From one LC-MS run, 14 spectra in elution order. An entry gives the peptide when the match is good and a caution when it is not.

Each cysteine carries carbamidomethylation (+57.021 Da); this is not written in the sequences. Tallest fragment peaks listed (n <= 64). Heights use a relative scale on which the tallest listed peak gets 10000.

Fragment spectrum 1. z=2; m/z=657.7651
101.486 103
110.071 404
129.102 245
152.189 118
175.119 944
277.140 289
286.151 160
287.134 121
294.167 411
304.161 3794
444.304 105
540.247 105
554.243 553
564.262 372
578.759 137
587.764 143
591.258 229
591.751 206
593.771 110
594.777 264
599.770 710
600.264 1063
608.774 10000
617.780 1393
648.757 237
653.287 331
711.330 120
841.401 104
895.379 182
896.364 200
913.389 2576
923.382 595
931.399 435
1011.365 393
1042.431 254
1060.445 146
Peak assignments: 110.071 [imm H], 175.119 [y1], 277.140 [b2-NH3], 286.151 [y2-H2O], 287.134 [y2-NH3], 294.167 [b2], 304.161 [y2], 540.247 [y9-H3PO4²⁺], 564.262 [b5-H3PO4], 608.774 [precursor-H3PO4²⁺], 648.757 [precursor-H2O²⁺], 653.287 [y5], 711.330 [b6-H3PO4], 913.389 [b8-H3PO4], 923.382 [y8-H3PO4], 1011.365 [b8], 1042.431 [b9-H3PO4]
Likeliest peptide: HRSNS(+79.97)FSDER (prob. 50%); HRS(+79.97)NSFSDER (prob. 50%)
The site of the modification is ambiguous.

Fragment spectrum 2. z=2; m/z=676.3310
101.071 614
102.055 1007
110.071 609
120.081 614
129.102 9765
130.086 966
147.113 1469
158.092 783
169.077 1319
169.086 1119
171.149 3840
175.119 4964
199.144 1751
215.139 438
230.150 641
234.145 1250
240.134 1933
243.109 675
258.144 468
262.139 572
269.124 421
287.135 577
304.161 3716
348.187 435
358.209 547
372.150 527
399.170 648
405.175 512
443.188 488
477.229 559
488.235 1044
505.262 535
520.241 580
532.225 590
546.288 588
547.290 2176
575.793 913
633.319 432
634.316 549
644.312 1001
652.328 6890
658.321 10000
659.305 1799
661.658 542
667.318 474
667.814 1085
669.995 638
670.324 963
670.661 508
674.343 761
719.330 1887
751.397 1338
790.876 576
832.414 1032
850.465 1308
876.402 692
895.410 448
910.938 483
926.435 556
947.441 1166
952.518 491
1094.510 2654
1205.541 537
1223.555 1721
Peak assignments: 101.071 [imm Q], 102.055 [imm E], 120.081 [imm F], 129.102 [y1-H2O], 130.086 [y1-NH3], 147.113 [y1], 230.150 [a2], 234.145 [y2], 240.134 [b2-H2O], 258.144 [b2], 348.187 [y3], 372.150 [int NQQ(+0.98)], 477.229 [y4], 520.241 [b4], 633.319 [b5], 667.318 [precursor-H2O²⁺], 667.814 [precursor-NH3²⁺], 719.330 [y6], 832.414 [y7], 947.441 [y8], 1094.510 [y9], 1205.541 [b10], 1223.555 [y10]
Likeliest peptide: KEFDINQQ(+0.98)NSK (prob. 55%); KEFDINQ(+0.98)QNSK (prob. 25%); KEFDIN(+0.98)QQNSK (prob. 15%)
The site of the modification is ambiguous.

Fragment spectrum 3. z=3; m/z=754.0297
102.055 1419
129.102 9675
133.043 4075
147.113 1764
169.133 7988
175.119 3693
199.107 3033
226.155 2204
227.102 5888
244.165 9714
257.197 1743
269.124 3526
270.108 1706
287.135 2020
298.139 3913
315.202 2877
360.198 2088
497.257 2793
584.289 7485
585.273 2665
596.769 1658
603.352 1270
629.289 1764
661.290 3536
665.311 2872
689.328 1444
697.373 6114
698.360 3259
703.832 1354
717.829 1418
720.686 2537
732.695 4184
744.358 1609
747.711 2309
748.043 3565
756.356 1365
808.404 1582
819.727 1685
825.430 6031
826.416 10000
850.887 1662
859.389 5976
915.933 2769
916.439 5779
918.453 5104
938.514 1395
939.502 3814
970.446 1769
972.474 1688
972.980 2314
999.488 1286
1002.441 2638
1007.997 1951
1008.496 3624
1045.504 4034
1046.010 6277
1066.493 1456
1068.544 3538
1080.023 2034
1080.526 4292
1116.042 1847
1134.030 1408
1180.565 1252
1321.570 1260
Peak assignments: 102.055 [imm E], 129.102 [b2²⁺], 175.119 [y1], 257.197 [b2], 360.198 [y3], 497.257 [y4], 584.289 [y5], 596.769 [b10²⁺], 661.290 [b11²⁺], 689.328 [b6], 697.373 [y6], 717.829 [b12²⁺], 732.695 [precursor-CH4SO³⁺], 808.404 [y7-H2O], 826.416 [y7], 939.502 [y8], 970.446 [y17-CH4SO²⁺], 1002.441 [y17²⁺], 1045.504 [b9], 1066.493 [y18²⁺], 1068.544 [y9], 1321.570 [b11]
Likeliest peptide: KKMEGDLNEM(+15.99)EIQ(+0.98)LSHANR (prob. 95%)

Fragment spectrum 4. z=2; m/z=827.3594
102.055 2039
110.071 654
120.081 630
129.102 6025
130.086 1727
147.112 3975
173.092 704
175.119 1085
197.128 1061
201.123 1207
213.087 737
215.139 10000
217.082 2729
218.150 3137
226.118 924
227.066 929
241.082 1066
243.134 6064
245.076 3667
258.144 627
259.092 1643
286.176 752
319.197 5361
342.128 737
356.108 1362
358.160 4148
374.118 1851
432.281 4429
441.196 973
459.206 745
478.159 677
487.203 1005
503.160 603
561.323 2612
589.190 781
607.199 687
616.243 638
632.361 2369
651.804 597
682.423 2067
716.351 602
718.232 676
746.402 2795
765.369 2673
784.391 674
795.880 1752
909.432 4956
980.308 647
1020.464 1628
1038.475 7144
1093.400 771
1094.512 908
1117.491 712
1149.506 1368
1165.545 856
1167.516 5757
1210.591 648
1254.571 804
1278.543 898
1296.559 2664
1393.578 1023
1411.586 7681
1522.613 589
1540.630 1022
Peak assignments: 102.055 [imm E], 129.102 [y1-H2O], 130.086 [y1-NH3], 147.112 [y1], 173.092 [int TA], 201.123 [y2-NH3], 215.139 [a2], 217.082 [int ED-CO], 218.150 [y2], 227.066 [int ED-H2O], 241.082 [int EE-H2O], 243.134 [b2], 245.076 [int ED], 259.092 [int EE], 286.176 [int LTA], 319.197 [y3], 356.108 [int EDE-H2O], 358.160 [b3], 374.118 [int EDE], 432.281 [y4], 459.206 [a4], 478.159 [int EM(+31.99)NA], 487.203 [b4], 503.160 [int EDEE], 561.323 [y5], 616.243 [b5], 632.361 [y6], 746.402 [y7], 909.432 [y8], 1020.464 [y9-H2O], 1038.475 [y9], 1093.400 [b9], 1149.506 [y10-H2O], 1167.516 [y10], 1278.543 [y11-H2O], 1296.559 [y11], 1393.578 [y12-H2O], 1411.586 [y12], 1522.613 [y13-H2O], 1540.630 [y13]
Likeliest peptide: LEDEEEM(+31.99)NAELTAK (prob. 90%)

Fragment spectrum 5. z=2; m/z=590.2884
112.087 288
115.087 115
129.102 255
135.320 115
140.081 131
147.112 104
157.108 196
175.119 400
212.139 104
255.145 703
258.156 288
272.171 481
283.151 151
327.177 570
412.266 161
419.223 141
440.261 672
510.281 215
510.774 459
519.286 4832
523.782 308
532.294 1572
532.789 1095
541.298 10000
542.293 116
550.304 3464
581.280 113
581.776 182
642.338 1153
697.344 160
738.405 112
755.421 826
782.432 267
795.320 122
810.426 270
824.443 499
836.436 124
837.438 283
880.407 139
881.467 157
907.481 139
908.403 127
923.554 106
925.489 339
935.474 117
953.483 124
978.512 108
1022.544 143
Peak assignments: 112.087 [imm R-NH3], 157.108 [y1-H2O], 175.119 [y1], 255.145 [y2-NH3], 258.156 [b2], 272.171 [y2], 327.177 [b3-H3PO4], 440.261 [b4-H3PO4], 541.298 [precursor-H3PO4²⁺], 581.280 [precursor-H2O²⁺], 581.776 [precursor-NH3²⁺], 642.338 [y5], 697.344 [b6-H3PO4], 755.421 [y6], 795.320 [b6], 810.426 [b7-H3PO4], 824.443 [y7-H3PO4], 880.407 [a7], 907.481 [b8-H3PO4], 908.403 [b7], 925.489 [y8-H3PO4]
Likeliest peptide: RTS(+79.97)LPCIPR (prob. 99%)

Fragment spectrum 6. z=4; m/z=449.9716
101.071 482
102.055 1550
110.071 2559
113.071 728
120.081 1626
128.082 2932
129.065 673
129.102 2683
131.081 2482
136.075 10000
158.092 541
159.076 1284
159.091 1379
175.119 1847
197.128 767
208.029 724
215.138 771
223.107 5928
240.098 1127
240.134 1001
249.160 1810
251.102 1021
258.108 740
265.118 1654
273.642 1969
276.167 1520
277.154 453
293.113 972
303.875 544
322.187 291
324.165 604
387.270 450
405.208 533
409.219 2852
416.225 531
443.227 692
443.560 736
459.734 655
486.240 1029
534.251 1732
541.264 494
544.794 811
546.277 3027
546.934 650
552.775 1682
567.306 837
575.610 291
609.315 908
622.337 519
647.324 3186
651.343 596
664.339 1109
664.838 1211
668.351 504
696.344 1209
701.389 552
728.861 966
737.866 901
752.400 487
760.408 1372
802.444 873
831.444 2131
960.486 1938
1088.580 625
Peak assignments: 101.071 [imm Q], 102.055 [imm E], 110.071 [imm H], 120.081 [imm F], 131.081 [a2], 136.075 [imm Y], 158.092 [y1-NH3], 159.076 [b2], 175.119 [y1], 197.128 [int LT-H2O], 215.138 [int LT], 223.107 [int SY-CO], 240.098 [int EQ-H2O], 251.102 [int SY], 258.108 [int EQ], 265.118 [int YE-CO], 273.642 [y4²⁺], 293.113 [int YE], 322.187 [y2], 324.165 [y5²⁺], 409.219 [y3], 416.225 [y7²⁺], 544.794 [y9²⁺], 546.277 [y4], 575.610 [y14³⁺], 609.315 [y10²⁺], 647.324 [y5], 664.339 [y11-H2O²⁺], 664.838 [y11-NH3²⁺], 728.861 [y12-H2O²⁺], 737.866 [y12²⁺], 760.408 [y6], 831.444 [y7], 960.486 [y8], 1088.580 [y9]
Likeliest peptide: ASYEQEKEALTHSFR isolated at M+1 (prob. 99%)

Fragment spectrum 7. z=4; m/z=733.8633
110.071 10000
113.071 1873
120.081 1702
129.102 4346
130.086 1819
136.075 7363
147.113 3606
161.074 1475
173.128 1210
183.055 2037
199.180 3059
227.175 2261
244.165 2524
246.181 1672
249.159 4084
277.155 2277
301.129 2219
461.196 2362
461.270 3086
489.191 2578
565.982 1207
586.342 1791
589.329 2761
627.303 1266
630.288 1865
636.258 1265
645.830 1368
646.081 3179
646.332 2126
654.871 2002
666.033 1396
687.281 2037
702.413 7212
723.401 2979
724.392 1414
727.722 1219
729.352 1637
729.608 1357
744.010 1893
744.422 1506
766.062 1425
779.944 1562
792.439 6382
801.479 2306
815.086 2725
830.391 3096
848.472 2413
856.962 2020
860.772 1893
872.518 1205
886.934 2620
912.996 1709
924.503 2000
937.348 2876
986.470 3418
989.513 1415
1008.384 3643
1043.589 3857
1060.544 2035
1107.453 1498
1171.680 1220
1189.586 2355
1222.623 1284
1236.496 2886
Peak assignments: 110.071 [imm H], 120.081 [imm F], 129.102 [y1-H2O], 130.086 [y1-NH3], 136.075 [imm Y], 147.113 [y1], 161.074 [a2], 246.181 [y2], 301.129 [int YH], 461.196 [a4], 461.270 [y4], 489.191 [b4], 565.982 [y15³⁺], 586.342 [y11²⁺], 589.329 [y5], 630.288 [b16³⁺], 636.258 [b5], 645.830 [y23⁴⁺], 646.081 [y23⁴⁺+i], 646.332 [y23⁴⁺+2i], 654.871 [y12²⁺], 687.281 [b12²⁺], 702.413 [y6], 723.401 [y13²⁺], 727.722 [y20³⁺], 729.352 [precursor-NH3⁴⁺], 729.608 [precursor-NH3⁴⁺+i], 744.010 [b20³⁺], 766.062 [y21³⁺], 779.944 [y14²⁺], 801.479 [y7], 815.086 [y22³⁺], 848.472 [y15²⁺], 860.772 [y23³⁺], 872.518 [y8], 912.996 [y16²⁺], 937.348 [b8], 1008.384 [b9], 1043.589 [y10], 1107.453 [b10], 1171.680 [y11], 1236.496 [b11]
Likeliest peptide: GMYHFDADAVEHLHHKGNAVLQSQVK isolated at M+1 (prob. 99%)

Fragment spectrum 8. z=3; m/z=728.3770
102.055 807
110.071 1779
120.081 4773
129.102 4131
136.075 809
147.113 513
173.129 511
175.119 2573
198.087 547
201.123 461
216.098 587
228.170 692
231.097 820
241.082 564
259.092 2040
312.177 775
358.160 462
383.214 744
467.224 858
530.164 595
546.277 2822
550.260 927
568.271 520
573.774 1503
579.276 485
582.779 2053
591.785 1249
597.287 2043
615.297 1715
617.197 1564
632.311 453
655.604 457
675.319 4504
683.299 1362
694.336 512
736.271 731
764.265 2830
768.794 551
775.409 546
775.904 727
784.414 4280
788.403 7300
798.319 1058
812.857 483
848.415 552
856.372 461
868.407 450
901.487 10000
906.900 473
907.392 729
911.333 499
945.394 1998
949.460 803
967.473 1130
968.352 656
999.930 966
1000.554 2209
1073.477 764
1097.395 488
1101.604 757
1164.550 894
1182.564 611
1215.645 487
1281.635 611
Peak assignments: 102.055 [a1], 110.071 [imm H], 136.075 [imm Y], 173.129 [int TV-CO], 175.119 [y1], 198.087 [int TN-H2O], 201.123 [int TV], 216.098 [int TN], 228.170 [int VK], 231.097 [a2], 241.082 [b2-H2O], 259.092 [b2], 312.177 [y2], 358.160 [b3], 383.214 [y3], 467.224 [int PPGTN], 546.277 [y4], 568.271 [int PPGTNT], 582.779 [b11-H2O²⁺], 591.785 [b11²⁺], 597.287 [b5-H2O], 615.297 [b5], 632.311 [b12-H2O²⁺], 675.319 [y5], 694.336 [b6-H2O], 775.409 [y14-H2O²⁺], 775.904 [y14-NH3²⁺], 784.414 [y14²⁺], 788.403 [y6], 848.415 [b8-H2O], 901.487 [y7], 949.460 [b9-H2O], 967.473 [b9], 1000.554 [y8], 1101.604 [y9], 1164.550 [b11-H2O], 1182.564 [b11], 1215.645 [y10], 1281.635 [b12]
Likeliest peptide: EEVKEPPGTNTVILEYAHR isolated at M+1 (prob. 99%)

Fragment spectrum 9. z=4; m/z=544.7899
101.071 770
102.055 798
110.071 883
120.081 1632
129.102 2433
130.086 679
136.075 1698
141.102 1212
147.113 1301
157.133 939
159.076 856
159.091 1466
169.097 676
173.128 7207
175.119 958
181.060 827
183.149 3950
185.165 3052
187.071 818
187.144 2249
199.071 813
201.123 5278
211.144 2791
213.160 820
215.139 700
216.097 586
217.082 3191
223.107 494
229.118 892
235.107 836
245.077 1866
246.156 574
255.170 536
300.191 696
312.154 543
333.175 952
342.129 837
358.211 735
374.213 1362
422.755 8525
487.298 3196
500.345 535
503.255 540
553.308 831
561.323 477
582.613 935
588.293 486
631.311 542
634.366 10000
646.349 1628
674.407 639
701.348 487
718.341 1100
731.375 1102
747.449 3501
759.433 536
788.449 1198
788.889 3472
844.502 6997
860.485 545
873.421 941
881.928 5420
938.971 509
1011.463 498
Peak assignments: 101.071 [imm Q], 102.055 [imm E], 129.102 [y1-H2O], 130.086 [y1-NH3], 147.113 [y1], 159.091 [imm W], 173.128 [a2], 201.123 [b2], 300.191 [b3], 333.175 [y3], 588.293 [y14³⁺], 731.375 [y12²⁺], 788.889 [y13²⁺], 873.421 [y14-NH3²⁺], 881.928 [y14²⁺]
Likeliest peptide: SLVIWDNDRLTCIQKGEK isolated at M+1 (prob. 85%); something else (prob. 15%)

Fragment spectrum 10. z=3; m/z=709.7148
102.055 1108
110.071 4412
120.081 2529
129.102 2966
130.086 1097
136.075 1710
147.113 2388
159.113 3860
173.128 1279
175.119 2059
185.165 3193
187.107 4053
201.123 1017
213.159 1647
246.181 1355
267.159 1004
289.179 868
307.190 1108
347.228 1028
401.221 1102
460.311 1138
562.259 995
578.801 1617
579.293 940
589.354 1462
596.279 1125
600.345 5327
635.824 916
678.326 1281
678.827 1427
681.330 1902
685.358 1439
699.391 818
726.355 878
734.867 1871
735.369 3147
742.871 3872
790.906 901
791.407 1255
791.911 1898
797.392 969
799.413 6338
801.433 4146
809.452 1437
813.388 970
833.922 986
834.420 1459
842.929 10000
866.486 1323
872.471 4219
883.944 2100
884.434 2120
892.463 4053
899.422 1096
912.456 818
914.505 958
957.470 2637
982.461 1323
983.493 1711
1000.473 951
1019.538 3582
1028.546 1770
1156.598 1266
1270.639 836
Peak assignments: 102.055 [imm E], 110.071 [imm H], 120.081 [imm F], 129.102 [y1-H2O], 130.086 [y1-NH3], 147.113 [y1], 159.113 [int VS-CO], 173.128 [int SL-CO], 187.107 [int VS], 201.123 [int SL], 246.181 [y2], 347.228 [y3], 401.221 [y7²⁺], 460.311 [y4], 578.801 [y10²⁺], 589.354 [y5], 635.824 [y11²⁺], 685.358 [y12²⁺], 742.871 [y13²⁺], 790.906 [y14-NH3²⁺], 791.407 [y14-NH3²⁺+i], 791.911 [y14-NH3²⁺+2i], 799.413 [y14²⁺], 801.433 [y7], 833.922 [y15-H2O²⁺], 834.420 [y15-NH3²⁺], 842.929 [y15²⁺], 872.471 [y8], 883.944 [y16-NH3²⁺], 892.463 [y16²⁺], 1019.538 [y9], 1156.598 [y10], 1270.639 [y11]
Likeliest peptide: WRVSLDVNHFAPDELTVK isolated at M+1 (prob. 90%)

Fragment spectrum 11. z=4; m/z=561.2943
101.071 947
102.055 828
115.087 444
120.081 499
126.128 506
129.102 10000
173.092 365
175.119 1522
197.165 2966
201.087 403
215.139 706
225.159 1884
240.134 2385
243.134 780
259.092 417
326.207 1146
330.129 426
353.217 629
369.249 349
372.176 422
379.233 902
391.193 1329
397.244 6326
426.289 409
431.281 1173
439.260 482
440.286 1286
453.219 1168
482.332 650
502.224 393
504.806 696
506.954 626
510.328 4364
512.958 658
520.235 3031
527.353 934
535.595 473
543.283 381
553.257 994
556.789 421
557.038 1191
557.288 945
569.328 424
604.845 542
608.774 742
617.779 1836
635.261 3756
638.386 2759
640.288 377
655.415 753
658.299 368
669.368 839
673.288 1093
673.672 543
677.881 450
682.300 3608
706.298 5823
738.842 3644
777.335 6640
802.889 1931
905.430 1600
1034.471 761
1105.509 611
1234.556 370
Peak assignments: nothing assigned
Likeliest peptide: no peptide assigned

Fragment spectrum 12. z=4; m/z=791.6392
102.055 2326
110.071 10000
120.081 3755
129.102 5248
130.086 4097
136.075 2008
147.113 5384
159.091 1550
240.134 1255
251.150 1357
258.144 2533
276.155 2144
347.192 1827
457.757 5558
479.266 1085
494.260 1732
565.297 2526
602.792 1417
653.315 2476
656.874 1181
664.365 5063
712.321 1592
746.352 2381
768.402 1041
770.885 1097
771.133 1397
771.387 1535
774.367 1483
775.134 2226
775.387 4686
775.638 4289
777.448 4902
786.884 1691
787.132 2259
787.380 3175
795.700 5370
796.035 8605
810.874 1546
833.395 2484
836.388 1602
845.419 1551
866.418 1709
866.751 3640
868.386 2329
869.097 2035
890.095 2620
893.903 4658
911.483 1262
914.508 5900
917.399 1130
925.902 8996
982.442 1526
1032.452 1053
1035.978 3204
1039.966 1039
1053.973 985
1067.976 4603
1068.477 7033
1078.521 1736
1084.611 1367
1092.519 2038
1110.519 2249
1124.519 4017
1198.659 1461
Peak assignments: 102.055 [imm E], 110.071 [imm H], 120.081 [imm F], 129.102 [y1-H2O], 130.086 [y1-NH3], 147.113 [y1], 159.091 [imm W], 251.150 [int IH], 258.144 [y2-H2O], 276.155 [y2], 347.192 [y3], 457.757 [y8²⁺], 494.260 [y4], 565.297 [y5], 602.792 [b9²⁺], 653.315 [b10²⁺], 664.365 [y6], 712.321 [b17³⁺], 746.352 [b11²⁺], 775.134 [precursor-CH4SO⁴⁺], 775.387 [precursor-CH4SO⁴⁺+i], 775.638 [precursor-CH4SO⁴⁺+2i], 777.448 [y7], 786.884 [precursor-NH3⁴⁺], 787.132 [precursor-NH3⁴⁺+i], 787.380 [precursor-NH3⁴⁺+2i], 795.700 [b19³⁺], 796.035 [b19³⁺+i], 810.874 [b12²⁺], 833.395 [b20³⁺], 866.418 [b21³⁺], 866.751 [b21³⁺+i], 868.386 [b13²⁺], 890.095 [b22³⁺], 914.508 [y8], 925.902 [b14²⁺], 982.442 [b15²⁺], 1067.976 [b17²⁺], 1068.477 [b17²⁺+i], 1084.611 [y10], 1124.519 [b18²⁺], 1198.659 [y11]
Likeliest peptide: RLRPEEM(+15.99)FETWEDDLNGIHIVAFAEK isolated at M+2 (prob. 98%)

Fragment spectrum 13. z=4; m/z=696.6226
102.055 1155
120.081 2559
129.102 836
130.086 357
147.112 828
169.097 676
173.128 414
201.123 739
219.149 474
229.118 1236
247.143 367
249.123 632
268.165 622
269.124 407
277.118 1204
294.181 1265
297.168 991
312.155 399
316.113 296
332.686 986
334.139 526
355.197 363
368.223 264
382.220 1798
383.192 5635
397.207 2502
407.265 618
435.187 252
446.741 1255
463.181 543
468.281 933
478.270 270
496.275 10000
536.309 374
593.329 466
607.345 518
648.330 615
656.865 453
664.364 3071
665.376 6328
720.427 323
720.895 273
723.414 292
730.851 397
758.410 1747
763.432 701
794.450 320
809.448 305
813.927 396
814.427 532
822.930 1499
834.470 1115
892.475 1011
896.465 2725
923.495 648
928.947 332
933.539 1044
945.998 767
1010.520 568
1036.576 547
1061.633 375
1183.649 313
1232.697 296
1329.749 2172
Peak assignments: nothing assigned
Likeliest peptide: unassigned

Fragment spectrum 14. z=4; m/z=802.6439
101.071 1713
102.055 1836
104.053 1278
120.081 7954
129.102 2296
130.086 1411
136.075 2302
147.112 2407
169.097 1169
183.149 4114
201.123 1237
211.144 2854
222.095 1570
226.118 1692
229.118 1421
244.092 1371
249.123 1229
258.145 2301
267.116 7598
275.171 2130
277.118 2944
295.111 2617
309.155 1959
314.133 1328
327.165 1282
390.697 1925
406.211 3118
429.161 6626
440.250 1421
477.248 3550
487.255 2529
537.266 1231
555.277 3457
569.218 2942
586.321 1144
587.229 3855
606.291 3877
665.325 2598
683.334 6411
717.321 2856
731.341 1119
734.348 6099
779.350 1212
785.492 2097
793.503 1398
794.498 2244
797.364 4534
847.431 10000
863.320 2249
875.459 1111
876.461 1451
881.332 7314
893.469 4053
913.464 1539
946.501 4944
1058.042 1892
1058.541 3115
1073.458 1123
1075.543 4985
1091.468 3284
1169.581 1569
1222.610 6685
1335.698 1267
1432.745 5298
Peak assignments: 101.071 [imm Q], 102.055 [imm E], 104.053 [imm M], 120.081 [imm F], 129.102 [y1-H2O], 130.086 [y1-NH3], 136.075 [imm Y], 147.112 [y1], 169.097 [int AP], 183.149 [int PL-CO], 201.123 [int LD-CO], 211.144 [int PL], 226.118 [int QP], 229.118 [int LD], 244.092 [int DQ], 249.123 [int FE-CO], 258.145 [y2-NH3], 267.116 [a2], 275.171 [y2], 277.118 [int FE], 295.111 [b2], 314.133 [int PTD], 327.165 [int PAGT], 406.211 [y3], 429.161 [int PTDD], 440.250 [int PAGTL], 477.248 [y4], 487.255 [int PLFE], 555.277 [int PAGTLD], 586.321 [int PLFEV], 587.229 [int PTDDSA], 606.291 [y5], 717.321 [y6-NH3], 734.348 [y6], 847.431 [y7], 863.320 [b8-H2O], 881.332 [b8], 946.501 [y8], 1058.042 [y19²⁺], 1058.541 [y19²⁺+i], 1073.458 [b10-H2O], 1075.543 [y9], 1091.468 [b10], 1222.610 [y10], 1335.698 [y11], 1432.745 [y12]
Likeliest peptide: MYPTDDSAPLPAGTLDQPLFEVIQEAMQK isolated at M+2 (prob. 99%)

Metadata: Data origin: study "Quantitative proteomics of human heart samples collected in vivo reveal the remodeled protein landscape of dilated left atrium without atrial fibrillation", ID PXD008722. The material is from Homo sapiens. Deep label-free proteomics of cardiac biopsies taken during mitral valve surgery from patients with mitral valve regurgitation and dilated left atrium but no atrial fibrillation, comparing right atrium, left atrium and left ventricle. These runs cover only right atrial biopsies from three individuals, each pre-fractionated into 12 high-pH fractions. Conditions of this sample: material: right atrium biopsy; clinical group: mitral valve regurgitation; fraction: 4. Digestion was done with trypsin. Tandem mass spectra were obtained on Q Exactive by means of HCD fragmentation.